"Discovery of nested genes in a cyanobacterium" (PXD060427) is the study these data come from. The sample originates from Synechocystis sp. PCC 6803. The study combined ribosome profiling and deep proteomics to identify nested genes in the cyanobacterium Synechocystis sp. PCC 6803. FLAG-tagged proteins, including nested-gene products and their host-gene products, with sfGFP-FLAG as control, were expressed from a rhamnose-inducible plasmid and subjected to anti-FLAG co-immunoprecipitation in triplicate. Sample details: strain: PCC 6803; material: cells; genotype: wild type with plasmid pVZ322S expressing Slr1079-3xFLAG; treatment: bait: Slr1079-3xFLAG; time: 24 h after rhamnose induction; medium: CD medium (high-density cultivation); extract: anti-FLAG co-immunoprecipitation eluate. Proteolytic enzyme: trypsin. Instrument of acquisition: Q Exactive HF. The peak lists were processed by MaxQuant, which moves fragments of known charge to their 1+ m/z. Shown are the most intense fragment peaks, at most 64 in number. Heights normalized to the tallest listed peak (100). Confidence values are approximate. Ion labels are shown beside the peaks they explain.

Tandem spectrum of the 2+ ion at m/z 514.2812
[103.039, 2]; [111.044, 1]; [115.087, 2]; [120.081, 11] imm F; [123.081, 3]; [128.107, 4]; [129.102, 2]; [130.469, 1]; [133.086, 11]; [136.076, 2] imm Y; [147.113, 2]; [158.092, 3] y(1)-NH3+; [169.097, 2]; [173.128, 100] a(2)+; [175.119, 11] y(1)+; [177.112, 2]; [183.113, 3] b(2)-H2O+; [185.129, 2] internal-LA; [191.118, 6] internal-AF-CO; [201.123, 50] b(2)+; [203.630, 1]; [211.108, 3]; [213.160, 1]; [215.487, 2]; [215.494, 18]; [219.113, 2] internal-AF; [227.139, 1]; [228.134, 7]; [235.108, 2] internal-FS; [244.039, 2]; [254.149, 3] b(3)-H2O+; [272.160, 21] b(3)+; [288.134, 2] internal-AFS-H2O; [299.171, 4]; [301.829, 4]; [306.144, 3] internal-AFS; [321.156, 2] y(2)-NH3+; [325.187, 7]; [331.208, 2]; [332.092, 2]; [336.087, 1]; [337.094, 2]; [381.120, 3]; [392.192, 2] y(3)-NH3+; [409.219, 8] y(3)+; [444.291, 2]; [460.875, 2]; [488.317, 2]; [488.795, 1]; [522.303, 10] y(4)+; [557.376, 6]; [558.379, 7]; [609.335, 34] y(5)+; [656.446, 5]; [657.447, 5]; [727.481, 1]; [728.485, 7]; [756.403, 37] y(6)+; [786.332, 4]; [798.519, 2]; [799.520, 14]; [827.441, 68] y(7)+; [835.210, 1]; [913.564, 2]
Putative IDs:
1. SLAFSLAYR: very high, 99%
Chemical formula: C48H74N12O13; Calculated mass: 1026.5498 Da; Cleavages seen: 6 of 8; Observed mass: 1026.548 Da; Stretches of unproven order: S1-L2, A7-Y8